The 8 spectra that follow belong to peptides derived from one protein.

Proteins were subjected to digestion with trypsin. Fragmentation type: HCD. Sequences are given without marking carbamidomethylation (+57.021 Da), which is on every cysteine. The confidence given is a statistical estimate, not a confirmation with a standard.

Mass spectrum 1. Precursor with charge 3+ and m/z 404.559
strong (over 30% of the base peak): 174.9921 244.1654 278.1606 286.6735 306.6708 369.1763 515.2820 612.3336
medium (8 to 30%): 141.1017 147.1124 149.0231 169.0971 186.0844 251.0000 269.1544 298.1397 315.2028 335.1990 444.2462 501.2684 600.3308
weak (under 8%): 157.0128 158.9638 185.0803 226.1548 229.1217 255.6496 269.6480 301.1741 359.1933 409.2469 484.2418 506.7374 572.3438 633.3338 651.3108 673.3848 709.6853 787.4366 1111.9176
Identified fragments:
147.1124 → y1
244.1654 → y2
315.2028 → y3
444.2462 → y4
515.2820 → y5
612.3336 → y6
306.6708 → y6^2
501.2684 → b4
600.3308 → b5
226.1548 → y2-18
484.2418 → b4-17
572.3438 → a5
141.1017 → int PA-28
169.0971 → int PA
298.1397 → int PAE
369.1763 → int PAEA
Proposed sequence: KKDEVPAEAPK, confident, 99%

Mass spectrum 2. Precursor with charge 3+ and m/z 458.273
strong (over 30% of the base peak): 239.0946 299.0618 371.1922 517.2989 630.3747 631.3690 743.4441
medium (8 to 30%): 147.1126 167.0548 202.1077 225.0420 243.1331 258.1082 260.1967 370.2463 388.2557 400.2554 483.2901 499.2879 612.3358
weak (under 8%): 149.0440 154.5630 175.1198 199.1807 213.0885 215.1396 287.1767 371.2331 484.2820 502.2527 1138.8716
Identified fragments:
147.1126 → y1
260.1967 → y2
388.2557 → y3
517.2989 → y4
400.2554 → b4
370.2463 → y3-18
371.2331 → y3-17
499.2879 → y4-18
483.2901 → b5-18
484.2820 → b5-17
612.3358 → b6-18
215.1396 → int IT
243.1331 → int EL
258.1082 → int EQ
371.1922 → int LEQ
Proposed sequence: KTGITELLEQIK, confident, 99%

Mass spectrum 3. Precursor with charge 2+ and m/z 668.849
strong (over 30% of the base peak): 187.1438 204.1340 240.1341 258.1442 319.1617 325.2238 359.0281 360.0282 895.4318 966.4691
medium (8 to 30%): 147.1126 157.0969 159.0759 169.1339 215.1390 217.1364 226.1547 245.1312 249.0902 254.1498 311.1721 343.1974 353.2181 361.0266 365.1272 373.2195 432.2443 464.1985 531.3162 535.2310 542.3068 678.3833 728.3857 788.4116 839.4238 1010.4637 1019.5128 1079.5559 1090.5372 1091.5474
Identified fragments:
147.1126 → y1
204.1340 → y2
319.1617 → y3
432.2443 → y4
531.3162 → y5
678.3833 → y6
895.4318 → y8
966.4691 → y9
1079.5559 → y10
157.0969 → b2
258.1442 → b3
240.1341 → b3-18
353.2181 → b4-18
159.0759 → int GT
187.1438 → int TI-28
215.1390 → int TI
343.1974 → int GTIA
365.1272 → int GCF
464.1985 → int GCFV
Proposed sequence: VGTIAGCFVIDGK, confident, 99%

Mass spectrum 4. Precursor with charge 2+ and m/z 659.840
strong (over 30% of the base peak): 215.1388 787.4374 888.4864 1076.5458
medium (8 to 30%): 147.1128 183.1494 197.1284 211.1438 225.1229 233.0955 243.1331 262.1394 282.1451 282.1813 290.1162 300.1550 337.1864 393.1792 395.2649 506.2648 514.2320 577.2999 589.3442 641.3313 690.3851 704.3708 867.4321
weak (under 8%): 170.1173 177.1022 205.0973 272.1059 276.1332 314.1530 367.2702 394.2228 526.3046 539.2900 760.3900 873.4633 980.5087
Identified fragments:
147.1128 → y1
262.1394 → y2
393.1792 → y3
506.2648 → y4
577.2999 → y5
690.3851 → y6
787.4374 → y7
394.2228 → y7^2
888.4864 → y8
1076.5458 → y10
243.1331 → b2
300.1550 → b3
337.1864 → y6-17^2
225.1229 → b2-18
282.1451 → b3-18
514.2320 → b5-18
215.1388 → a2
183.1494 → int PL-28
211.1438 → int PL
233.0955 → int MT
272.1059 → int GMT-18
282.1813 → int PLA
290.1162 → int GMT
395.2649 → int PLAL
526.3046 → int PLALM
641.3313 → int PLALMD
Proposed sequence: EIGMTPLALMDK, confident, 99%

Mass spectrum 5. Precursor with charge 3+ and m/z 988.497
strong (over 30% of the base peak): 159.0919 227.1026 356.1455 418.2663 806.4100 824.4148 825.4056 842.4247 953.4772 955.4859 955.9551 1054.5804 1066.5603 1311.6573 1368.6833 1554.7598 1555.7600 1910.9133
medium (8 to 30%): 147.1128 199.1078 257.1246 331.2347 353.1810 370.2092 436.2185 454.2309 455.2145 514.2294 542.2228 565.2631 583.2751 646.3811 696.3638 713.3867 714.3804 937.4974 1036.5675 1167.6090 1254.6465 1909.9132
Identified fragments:
147.1128 → y1
331.2347 → y3
418.2663 → y4
646.3811 → y6
806.4100 → y7
953.4772 → y8
1066.5603 → y9
1167.6090 → y10
1254.6465 → y11
1311.6573 → y12
1368.6833 → y13
1554.7598 → y14
1909.9132 → y17
257.1246 → b2
370.2092 → b3
713.3867 → b6
842.4247 → b7
1054.5804 → b9
353.1810 → b3-17
454.2309 → b4-17
583.2751 → b5-17
696.3638 → b6-17
824.4148 → b7-18
825.4056 → b7-17
937.4974 → b8-18
1036.5675 → b9-18
199.1078 → int PE-28
227.1026 → int PE
356.1455 → int PEE
455.2145 → int VPEE
542.2228 → int PEEW
159.0919 → imm. W
1555.7600 → y14+i
1910.9133 → y17+i
Proposed sequence: QQLTELEIVPEEWGGSTIFCEVSALK, confident, 99%

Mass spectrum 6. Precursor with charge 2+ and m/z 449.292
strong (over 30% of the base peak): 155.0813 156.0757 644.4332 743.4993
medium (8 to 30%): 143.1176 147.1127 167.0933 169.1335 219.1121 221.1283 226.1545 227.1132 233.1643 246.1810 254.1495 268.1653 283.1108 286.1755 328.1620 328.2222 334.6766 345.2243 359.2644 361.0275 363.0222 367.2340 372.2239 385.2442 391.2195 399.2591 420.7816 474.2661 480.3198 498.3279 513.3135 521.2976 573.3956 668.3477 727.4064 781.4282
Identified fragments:
147.1127 → y1
246.1810 → y2
359.2644 → y3
573.3956 → y5
644.4332 → y6
743.4993 → y7
420.7816 → y8^2
155.0813 → b2
254.1495 → b3
226.1545 → a3
268.1653 → int PVA
286.1755 → int ATL
328.2222 → int TLL
385.2442 → int VATL
399.2591 → int ATLL
Proposed sequence: GPVATLLVK, confident, 99%

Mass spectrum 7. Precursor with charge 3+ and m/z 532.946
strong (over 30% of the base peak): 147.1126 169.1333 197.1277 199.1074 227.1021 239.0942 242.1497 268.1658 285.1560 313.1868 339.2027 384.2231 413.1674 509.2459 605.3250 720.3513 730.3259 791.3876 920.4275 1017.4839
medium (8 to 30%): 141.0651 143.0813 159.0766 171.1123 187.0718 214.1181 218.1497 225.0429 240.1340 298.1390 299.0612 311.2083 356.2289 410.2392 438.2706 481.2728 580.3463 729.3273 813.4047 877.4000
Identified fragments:
147.1126 → y1
218.1497 → y2
605.3250 → y7
720.3513 → y8
791.3876 → y9
920.4275 → y10
1017.4839 → y11
509.2459 → y11^2
143.0813 → b2
242.1497 → b3
313.1868 → b4
384.2231 → b5
481.2728 → b6
580.3463 → b7
356.2289 → a5
141.0651 → int AS-18
159.0766 → int AS
169.1333 → int PV-28
171.1123 → int AV
187.0718 → int AD
197.1277 → int PV
199.1074 → int PE-28
214.1181 → int AAA
227.1021 → int PE
240.1340 → int AAP
268.1658 → int APV
298.1390 → int PEA
339.2027 → int VAAP
413.1674 → int PEAD
Proposed sequence: AAVAAPVPEADASSAAAK, confident, 99%

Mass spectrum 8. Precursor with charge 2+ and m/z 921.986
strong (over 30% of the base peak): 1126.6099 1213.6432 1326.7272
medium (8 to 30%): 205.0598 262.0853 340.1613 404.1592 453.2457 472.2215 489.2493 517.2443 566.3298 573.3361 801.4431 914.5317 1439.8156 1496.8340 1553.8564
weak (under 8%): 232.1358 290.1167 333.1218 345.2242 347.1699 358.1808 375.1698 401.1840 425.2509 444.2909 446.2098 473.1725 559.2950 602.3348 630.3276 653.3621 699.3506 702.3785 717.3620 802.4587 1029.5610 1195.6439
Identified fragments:
345.2242 → y3
444.2909 → y4
573.3361 → y5
702.3785 → y6
801.4431 → y7
914.5317 → y8
1029.5610 → y9
1126.6099 → y10
1213.6432 → y11
1326.7272 → y12
1439.8156 → y13
1496.8340 → y14
1553.8564 → y15
290.1167 → b3
404.1592 → b5
517.2443 → b6
630.3276 → b7
717.3620 → b8
340.1613 → b5-64
453.2457 → b6-64
566.3298 → b7-64
653.3621 → b8-64
699.3506 → b8-18
489.2493 → a6
602.3348 → a7
262.0853 → int M(ox)GG
333.1218 → int AM(ox)GG
375.1698 → int M(ox)GGL
Proposed sequence: AAM(ox)GGLLSPDIVEEVLGR, confident, 99%

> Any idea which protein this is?
Translation initiation factor IF-2 (infB, Q6MMS6, Bdellovibrio bacteriovorus).

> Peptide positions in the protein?
EIGMTPLALMDK (12-23), AAVAAPVPEADASSAAAK (75-92), KKDEVPAEAPK (99-109), QQLTELEIVPEEWGGSTIFCEVSALK (593-618), KTGITELLEQIK (619-630), GPVATLLVK (660-668), AAMGGLLSPDIVEEVLGR (861-878), VGTIAGCFVIDGK (890-902).

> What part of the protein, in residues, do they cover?
Residues covered: 119; residues in the protein: 975; coverage: 12%.